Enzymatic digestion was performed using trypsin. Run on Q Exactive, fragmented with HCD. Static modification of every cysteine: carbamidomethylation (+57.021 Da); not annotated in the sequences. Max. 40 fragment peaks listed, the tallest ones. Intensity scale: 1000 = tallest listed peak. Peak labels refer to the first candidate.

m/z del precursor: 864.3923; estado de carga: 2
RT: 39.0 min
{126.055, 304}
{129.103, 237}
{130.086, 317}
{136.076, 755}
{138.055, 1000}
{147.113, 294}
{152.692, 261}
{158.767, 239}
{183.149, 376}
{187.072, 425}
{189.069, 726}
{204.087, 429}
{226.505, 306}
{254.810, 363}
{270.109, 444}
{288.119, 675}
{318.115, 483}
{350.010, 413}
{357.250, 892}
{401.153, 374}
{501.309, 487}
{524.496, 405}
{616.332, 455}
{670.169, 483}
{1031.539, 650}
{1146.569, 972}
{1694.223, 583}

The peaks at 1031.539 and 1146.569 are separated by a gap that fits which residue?
The two peaks differ by 115.030; this matches aspartate (D), residue mass 115.027.

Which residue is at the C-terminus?
That is lysine (K).

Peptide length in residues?
The peptide has 16 residues.

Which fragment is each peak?
129.103 y1-18 | 130.086 y1-17 | 136.076 imm Y | 147.113 y1 | 187.072 int(GE) | 189.069 b2 | 270.109 int(GET-18) | 288.119 int(GET) | 318.115 b3 | 357.250 y3 | 401.153 b4-18 | 501.309 y5 | 616.332 y6 | 1031.539 y10 | 1146.569 y11

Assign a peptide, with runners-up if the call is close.
MGETYDSTNIDGSPLK - very high

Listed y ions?
y1, y3, y5, y6, y10 and y11.